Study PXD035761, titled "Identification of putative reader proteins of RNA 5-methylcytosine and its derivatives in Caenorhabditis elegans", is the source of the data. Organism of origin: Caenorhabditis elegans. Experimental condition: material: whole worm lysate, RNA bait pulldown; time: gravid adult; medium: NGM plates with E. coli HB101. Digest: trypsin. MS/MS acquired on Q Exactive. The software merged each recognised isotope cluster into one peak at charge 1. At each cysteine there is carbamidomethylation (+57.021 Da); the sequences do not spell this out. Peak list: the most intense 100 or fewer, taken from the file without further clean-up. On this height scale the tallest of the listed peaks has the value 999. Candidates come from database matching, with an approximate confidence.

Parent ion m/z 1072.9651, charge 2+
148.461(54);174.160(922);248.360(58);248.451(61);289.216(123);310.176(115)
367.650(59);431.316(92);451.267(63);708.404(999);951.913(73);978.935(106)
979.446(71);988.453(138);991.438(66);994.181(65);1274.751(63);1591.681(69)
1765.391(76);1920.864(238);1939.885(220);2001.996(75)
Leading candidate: no reliable match
Observed mass: 2143.916 Da